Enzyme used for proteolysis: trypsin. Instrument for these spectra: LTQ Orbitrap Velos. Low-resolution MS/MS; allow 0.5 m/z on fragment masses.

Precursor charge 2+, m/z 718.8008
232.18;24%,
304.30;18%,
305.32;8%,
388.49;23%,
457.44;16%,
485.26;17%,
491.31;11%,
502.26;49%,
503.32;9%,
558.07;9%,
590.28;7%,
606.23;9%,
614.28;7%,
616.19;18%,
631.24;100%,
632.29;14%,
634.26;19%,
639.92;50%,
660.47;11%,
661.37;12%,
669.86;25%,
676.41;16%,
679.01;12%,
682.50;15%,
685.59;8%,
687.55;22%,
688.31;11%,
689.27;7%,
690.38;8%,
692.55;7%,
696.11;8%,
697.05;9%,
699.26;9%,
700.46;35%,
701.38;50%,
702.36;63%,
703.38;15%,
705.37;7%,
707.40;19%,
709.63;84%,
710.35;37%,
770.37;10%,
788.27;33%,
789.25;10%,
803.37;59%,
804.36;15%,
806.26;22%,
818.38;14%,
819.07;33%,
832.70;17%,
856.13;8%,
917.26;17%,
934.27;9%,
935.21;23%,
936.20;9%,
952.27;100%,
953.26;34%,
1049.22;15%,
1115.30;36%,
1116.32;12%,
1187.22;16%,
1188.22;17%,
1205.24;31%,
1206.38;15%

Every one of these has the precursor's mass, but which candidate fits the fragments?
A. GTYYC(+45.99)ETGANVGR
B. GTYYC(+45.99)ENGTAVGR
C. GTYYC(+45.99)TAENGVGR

Answer: C, GTYYC(+45.99)TAENGVGR. Matched b and y ions: 10 for A, 12 for B and 17 for C.

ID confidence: 0.99
Ions assigned: 232.18 (y2) | 304.30 (b3-H2O) | 485.26 (b4) | 502.26 (y5) | 503.32 (y5 isotope) | 606.23 (a5) | 614.28 (y6-NH3) | 616.19 (b5-H2O) | 631.24 (y6) | 632.29 (y6 isotope) | 634.26 (b5) | 639.92 (y11++) | 690.38 (y12++) | 702.36 (y7) | 703.38 (y7 isotope) | 709.63 (parent-H2O++) | 788.27 (b7-H2O) | 789.25 (b7-H2O isotope) | 803.37 (y8) | 804.36 (y8 isotope) | 806.26 (b7) | 917.26 (b8-H2O) | 934.27 (y9-H2O) | 935.21 (b8) | 936.20 (b8 isotope) | 952.27 (y9) | 953.26 (y9 isotope) | 1049.22 (b9) | 1115.30 (y10) | 1116.32 (y10 isotope) | 1205.24 (b11) | 1206.38 (b11 isotope)